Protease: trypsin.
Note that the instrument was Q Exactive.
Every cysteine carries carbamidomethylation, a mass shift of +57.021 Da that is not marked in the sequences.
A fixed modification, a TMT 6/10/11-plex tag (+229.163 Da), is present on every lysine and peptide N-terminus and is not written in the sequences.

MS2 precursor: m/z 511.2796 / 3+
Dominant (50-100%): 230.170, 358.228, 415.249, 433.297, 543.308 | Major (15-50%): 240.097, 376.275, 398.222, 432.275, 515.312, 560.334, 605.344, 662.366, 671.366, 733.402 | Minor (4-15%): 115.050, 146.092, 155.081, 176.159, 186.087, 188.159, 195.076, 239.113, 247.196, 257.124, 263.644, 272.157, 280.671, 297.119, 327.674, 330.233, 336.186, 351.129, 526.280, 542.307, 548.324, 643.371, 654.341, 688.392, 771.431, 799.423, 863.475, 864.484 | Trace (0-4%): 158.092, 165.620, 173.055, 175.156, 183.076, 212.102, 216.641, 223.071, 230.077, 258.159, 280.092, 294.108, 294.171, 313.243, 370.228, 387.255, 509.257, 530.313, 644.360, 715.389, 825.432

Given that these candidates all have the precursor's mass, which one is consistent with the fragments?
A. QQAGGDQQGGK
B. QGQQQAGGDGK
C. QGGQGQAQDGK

B. Ion matches (b and y): 4 for A, 11 for B and 5 for C.

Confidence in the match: firm
Fragment matches: 543.308 (b3) | 433.297 (y2) | 230.170 (whole tag) | 415.249 (b2) | 358.228 (b1) | 662.366 (y5) | 671.366 (b4) | 515.312 (a3) | 398.222 (b2-17) | 376.275 (y1) | 733.402 (y6) | 605.344 (y4) | 548.324 (y3) | 643.371 (a4) | 330.233 (a1) | 526.280 (b3-17) | 186.087 (int. GQ) | 799.423 (b5) | 654.341 (b4-17) | 115.050 (int. GG) | 771.431 (a5) | 257.124 (int. QQ) | 530.313 (y3-18) | 173.055 (int. GD) | 294.171 (y4-18^2) | 387.255 (a2) | 644.360 (y5-18) | 158.092 (int. GQ-28) | 715.389 (y6-18) | 230.077 (int. GGD)